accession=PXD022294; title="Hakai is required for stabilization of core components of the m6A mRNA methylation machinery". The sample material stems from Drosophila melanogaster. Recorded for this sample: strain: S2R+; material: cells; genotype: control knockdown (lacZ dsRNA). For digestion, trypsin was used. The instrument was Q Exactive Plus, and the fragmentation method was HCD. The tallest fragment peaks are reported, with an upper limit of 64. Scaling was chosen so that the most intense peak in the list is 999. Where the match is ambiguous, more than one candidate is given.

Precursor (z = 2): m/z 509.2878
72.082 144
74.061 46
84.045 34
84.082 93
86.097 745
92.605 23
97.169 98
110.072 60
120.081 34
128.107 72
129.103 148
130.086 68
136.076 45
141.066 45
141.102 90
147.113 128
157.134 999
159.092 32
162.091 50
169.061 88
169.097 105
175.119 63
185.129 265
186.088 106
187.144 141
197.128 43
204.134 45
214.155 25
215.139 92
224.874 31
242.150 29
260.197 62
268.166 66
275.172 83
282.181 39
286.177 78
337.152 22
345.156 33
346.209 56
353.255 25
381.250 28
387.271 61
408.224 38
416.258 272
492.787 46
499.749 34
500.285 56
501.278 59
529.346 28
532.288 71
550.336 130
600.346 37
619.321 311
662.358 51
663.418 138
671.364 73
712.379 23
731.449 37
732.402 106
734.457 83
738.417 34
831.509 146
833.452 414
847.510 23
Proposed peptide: AITISWAAGK [almost certain, 99%]
PTMs: none | Chemical formula: C47H76N12O13 | Theoretical neutral mass: 1016.5655 Da | Precursor mass error: -4.4 ppm | Explained intensity: 62% | From protein: Insulator su(Hw) mRNA adaptor, isoform B (Isha, A8DYK5) | Residues: 556-565 | Residues whose order the peaks leave open: A1-I2
Assigned peaks:
157.134 a2
86.097 imm L/I
833.452 y8
619.321 y6
185.129 b2
129.103 y1-H2O
187.144 int(IT-CO)
147.113 y1
732.402 y7
84.082 imm K-NH3
215.139 int(IT)
275.172 y3
286.177 b3
532.288 y5
130.086 y1-NH3
268.166 b3-H2O
346.209 y4
500.285 precursor-H2O++
74.061 imm T
204.134 y2
197.128 int(IT-H2O)
408.224 y8-H2O++
345.156 int(SWA)
159.092 imm W
381.250 b4-H2O
Looks chimeric with: ANPALYVLR [z=2] - y1 175.119, b2 186.088, y3 387.271, y4 550.336, y5 663.418, y6 734.457, y7 831.509